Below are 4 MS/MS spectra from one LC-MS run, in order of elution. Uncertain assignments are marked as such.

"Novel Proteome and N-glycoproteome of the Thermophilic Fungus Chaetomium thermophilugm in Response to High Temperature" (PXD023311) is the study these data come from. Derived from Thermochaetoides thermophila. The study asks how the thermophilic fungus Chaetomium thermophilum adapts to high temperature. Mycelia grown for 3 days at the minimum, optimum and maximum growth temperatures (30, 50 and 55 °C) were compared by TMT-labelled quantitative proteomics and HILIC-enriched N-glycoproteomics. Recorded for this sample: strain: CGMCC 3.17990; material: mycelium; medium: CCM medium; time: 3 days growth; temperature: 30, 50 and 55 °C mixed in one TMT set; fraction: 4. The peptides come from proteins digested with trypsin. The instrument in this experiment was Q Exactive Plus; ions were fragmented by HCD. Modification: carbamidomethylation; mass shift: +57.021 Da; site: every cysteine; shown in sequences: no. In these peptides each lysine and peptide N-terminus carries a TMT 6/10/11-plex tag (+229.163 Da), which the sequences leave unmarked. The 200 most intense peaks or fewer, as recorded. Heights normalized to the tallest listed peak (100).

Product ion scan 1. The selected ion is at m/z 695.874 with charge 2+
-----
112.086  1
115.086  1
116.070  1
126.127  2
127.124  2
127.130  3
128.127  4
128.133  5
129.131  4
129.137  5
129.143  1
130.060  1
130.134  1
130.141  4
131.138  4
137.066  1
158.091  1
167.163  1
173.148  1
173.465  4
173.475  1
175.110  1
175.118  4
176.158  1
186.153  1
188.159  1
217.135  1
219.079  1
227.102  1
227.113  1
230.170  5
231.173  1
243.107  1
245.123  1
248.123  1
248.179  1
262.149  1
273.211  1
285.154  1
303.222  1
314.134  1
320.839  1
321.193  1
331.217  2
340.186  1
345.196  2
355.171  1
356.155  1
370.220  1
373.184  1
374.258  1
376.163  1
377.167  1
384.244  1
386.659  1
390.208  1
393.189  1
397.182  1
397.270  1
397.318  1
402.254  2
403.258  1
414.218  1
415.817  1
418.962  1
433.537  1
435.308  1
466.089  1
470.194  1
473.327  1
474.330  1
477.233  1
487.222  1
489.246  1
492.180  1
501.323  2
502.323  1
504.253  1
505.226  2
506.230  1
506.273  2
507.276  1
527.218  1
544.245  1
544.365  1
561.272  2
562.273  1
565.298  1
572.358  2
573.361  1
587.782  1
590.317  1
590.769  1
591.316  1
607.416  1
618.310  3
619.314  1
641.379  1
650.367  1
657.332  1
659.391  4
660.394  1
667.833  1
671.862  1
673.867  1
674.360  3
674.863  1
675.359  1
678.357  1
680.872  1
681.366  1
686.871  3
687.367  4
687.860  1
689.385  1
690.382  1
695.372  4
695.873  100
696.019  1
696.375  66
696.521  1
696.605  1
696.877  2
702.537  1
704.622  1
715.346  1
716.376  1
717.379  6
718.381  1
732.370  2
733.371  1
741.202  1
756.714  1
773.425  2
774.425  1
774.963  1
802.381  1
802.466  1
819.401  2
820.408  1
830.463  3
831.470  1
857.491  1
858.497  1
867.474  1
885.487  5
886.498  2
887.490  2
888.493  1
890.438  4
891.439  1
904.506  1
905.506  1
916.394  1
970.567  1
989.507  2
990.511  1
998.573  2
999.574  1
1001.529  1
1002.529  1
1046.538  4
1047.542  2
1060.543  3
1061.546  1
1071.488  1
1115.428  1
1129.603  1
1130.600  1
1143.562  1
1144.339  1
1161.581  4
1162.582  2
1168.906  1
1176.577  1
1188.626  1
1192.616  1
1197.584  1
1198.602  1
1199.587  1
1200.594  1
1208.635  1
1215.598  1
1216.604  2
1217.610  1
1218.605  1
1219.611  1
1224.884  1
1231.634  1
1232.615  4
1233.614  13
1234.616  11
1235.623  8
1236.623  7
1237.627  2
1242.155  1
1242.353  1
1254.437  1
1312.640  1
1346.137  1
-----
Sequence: DCLVIGNQSR
Conf.: 90%
Calculated monoisotopic mass: 1389.7237 Da
Explained intensity: 22%
Cleavages seen: 9 of 9
Order not shown by the fragments: none
Assigned peaks: 112.086 -> Imm-R-NH3, 126.127 -> reporter, 127.124 -> reporter, 127.130 -> reporter, 128.127 -> reporter, 128.133 -> reporter, 129.131 -> reporter, 129.137 -> reporter, 129.143 -> reporter, 130.134 -> reporter, 130.141 -> reporter, 131.138 -> reporter, 158.091 -> y1-NH3, 175.118 -> y1, 230.170 -> tag ion, 231.173 -> tag ion 13C, 245.123 -> y2-NH3, 262.149 -> y2, 285.154 -> internal-IGN, 345.196 -> b1, 373.184 -> y3-NH3, 390.208 -> y3, 477.233 -> a2, 504.253 -> y4, 505.226 -> b2, 506.230 -> b2 13C, 544.245 -> y5-NH3, 561.272 -> y5, 562.273 -> y5 13C, 590.317 -> a3, 591.316 -> a3 13C, 618.310 -> b3, 619.314 -> b3 13C, 657.332 -> y6-NH3, 674.360 -> y6, 675.359 -> y6 13C, 689.385 -> a4, 717.379 -> b4, 718.381 -> b4 13C, 773.425 -> y7, 774.425 -> y7 13C, 802.466 -> a5, 830.463 -> b5, 831.470 -> b5 13C, 887.490 -> b6, 888.493 -> b6 13C, 1001.529 -> b7, 1002.529 -> b7 13C, 1046.538 -> y9, 1047.542 -> y9 13C, 1198.602 -> b9-H2O, 1199.587 -> b9-NH3, 1200.594 -> b9-NH3 13C

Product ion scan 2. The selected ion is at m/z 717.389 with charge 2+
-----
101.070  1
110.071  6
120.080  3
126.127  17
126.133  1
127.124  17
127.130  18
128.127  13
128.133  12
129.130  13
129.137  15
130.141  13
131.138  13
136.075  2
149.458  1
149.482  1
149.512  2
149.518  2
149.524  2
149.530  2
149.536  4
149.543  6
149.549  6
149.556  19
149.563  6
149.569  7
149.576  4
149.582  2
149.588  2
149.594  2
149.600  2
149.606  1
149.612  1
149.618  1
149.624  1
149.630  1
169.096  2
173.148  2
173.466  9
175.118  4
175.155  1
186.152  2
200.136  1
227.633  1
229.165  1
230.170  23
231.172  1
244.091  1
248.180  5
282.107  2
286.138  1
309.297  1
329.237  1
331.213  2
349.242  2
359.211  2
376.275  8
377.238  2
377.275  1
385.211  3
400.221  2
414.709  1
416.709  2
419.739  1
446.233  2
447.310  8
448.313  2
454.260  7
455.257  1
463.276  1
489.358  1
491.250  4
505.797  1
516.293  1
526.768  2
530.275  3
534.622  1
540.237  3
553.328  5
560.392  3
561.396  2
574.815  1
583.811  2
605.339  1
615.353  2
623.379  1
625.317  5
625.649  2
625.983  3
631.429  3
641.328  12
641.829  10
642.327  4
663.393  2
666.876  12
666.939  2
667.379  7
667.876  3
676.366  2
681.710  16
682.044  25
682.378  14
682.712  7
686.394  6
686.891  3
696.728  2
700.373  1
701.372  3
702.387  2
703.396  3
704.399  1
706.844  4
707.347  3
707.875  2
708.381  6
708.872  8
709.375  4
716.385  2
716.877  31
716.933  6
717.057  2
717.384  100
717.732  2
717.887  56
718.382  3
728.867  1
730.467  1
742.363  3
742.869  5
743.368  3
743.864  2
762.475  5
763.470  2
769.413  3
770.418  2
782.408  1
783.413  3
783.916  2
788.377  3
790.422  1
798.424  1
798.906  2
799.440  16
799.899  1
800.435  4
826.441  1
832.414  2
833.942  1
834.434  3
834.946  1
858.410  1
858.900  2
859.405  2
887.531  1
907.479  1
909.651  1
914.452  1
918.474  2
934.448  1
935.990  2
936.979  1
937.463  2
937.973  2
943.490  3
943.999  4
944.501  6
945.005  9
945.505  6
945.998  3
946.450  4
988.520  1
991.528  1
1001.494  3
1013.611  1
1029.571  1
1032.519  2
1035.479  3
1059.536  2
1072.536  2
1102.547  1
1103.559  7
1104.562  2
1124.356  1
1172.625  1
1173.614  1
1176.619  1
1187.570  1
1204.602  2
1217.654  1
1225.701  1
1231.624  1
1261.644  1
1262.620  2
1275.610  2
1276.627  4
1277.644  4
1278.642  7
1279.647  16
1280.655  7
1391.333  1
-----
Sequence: TANANMNLLSR
Conf.: 90%
Calculated monoisotopic mass: 1432.7659 Da
Explained intensity: 38%
Cleavages seen: 9 of 10
Order not shown by the fragments: A4-N5
Assigned peaks: 126.127 -> reporter, 126.133 -> reporter, 127.124 -> reporter, 127.130 -> reporter, 128.127 -> reporter, 128.133 -> reporter, 129.130 -> reporter, 129.137 -> reporter, 130.141 -> reporter, 131.138 -> reporter, 175.118 -> y1, 230.170 -> tag ion, 231.172 -> tag ion 13C, 331.213 -> b1, 516.293 -> b3, 701.372 -> b5, 708.381 -> prec-H2O^2+, 708.872 -> prec-NH3^2+, 709.375 -> prec-NH3^2+ 13C, 717.384 -> prec^2+, 717.887 -> prec^2+ 13C, 718.382 -> prec^2+ 13C2, 832.414 -> b6, 918.474 -> y8, 946.450 -> b7, 1032.519 -> y9, 1059.536 -> b8, 1103.559 -> y10, 1104.562 -> y10 13C, 1172.625 -> b9

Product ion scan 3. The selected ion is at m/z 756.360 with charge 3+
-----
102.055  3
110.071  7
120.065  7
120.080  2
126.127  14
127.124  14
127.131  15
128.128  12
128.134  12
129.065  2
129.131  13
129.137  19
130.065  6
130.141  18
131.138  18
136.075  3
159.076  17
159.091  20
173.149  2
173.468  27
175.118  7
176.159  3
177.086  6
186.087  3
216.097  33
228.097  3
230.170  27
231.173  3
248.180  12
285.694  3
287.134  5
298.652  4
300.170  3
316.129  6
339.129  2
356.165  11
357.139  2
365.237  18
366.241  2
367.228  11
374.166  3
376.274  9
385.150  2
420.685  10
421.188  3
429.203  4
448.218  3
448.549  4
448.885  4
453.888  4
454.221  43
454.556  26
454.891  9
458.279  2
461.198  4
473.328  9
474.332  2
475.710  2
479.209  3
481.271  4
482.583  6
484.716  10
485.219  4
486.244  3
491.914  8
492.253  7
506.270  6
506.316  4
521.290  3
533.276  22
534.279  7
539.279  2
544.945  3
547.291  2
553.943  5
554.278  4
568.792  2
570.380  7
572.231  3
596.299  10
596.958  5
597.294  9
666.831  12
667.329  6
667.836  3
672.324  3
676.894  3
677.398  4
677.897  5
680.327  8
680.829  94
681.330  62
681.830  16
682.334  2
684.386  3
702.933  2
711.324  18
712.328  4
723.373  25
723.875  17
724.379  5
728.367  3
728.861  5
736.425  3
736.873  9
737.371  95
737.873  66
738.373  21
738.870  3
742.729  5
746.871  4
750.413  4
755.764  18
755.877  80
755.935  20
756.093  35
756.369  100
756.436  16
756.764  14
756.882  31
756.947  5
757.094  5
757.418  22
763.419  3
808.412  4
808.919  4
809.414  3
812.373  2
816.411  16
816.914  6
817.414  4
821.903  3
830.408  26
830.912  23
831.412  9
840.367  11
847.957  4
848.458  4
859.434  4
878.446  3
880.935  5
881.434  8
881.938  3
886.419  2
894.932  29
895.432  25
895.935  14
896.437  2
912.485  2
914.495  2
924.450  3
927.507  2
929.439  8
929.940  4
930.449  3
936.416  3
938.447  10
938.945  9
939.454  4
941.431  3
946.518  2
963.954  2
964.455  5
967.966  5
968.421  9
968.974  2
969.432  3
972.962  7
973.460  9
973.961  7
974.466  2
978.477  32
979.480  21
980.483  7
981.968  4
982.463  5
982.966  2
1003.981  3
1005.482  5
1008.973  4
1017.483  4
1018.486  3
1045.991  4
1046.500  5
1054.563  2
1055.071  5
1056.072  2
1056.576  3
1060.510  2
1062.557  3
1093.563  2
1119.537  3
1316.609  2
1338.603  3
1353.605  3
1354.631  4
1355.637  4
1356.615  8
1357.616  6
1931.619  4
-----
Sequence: unassigned

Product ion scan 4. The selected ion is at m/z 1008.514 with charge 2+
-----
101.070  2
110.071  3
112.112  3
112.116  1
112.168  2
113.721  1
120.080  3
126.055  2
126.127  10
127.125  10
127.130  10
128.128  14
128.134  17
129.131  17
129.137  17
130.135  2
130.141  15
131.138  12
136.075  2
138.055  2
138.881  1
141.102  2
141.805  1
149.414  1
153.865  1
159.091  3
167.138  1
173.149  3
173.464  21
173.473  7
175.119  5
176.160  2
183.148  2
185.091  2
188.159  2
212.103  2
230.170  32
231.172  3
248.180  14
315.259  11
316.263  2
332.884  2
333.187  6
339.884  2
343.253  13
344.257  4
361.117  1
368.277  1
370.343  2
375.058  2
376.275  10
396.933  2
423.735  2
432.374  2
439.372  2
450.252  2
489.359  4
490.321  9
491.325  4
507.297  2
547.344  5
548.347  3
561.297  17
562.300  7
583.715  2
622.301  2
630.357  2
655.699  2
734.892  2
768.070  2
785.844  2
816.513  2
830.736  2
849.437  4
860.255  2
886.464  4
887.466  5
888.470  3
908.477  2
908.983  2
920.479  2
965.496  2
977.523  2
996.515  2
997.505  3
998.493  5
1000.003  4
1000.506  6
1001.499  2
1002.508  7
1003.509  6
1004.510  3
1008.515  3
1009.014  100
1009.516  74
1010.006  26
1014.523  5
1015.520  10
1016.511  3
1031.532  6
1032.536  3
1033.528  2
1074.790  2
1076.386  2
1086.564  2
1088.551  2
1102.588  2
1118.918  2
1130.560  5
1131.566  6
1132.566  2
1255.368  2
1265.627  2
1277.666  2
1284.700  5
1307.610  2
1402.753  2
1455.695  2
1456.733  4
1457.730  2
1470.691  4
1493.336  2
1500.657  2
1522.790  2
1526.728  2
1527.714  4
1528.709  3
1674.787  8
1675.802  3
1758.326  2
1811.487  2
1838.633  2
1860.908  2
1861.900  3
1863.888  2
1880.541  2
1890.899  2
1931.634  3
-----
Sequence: IFGPNEDQPLDVEASR
Conf.: 99%
Calculated monoisotopic mass: 2015.0163 Da
Explained intensity: 39%
Cleavages seen: 8 of 15
Order not shown by the fragments: P4-D7, P9-D11, V12-E13, A14-S15
Assigned peaks: 101.070 -> Imm-Q, 120.080 -> Imm-F, 126.127 -> reporter, 127.125 -> reporter, 127.130 -> reporter, 128.128 -> reporter, 128.134 -> reporter, 129.131 -> reporter, 129.137 -> reporter, 130.135 -> reporter, 130.141 -> reporter, 131.138 -> reporter, 175.119 -> y1, 230.170 -> tag ion, 231.172 -> tag ion 13C, 315.259 -> a1, 316.263 -> a1 13C, 333.187 -> y3, 343.253 -> b1, 344.257 -> b1 13C, 490.321 -> b2, 491.325 -> b2 13C, 547.344 -> b3, 548.347 -> b3 13C, 561.297 -> y5, 562.300 -> y5 13C, 886.464 -> y8, 996.515 -> y9-H2O, 1000.003 -> prec-NH3^2+, 1000.506 -> prec-NH3^2+ 13C, 1002.508 -> b7, 1003.509 -> b7 13C, 1004.510 -> b7 13C2, 1008.515 -> prec^2+, 1014.523 -> y9, 1130.560 -> b8, 1131.566 -> b8 13C, 1132.566 -> b8 13C2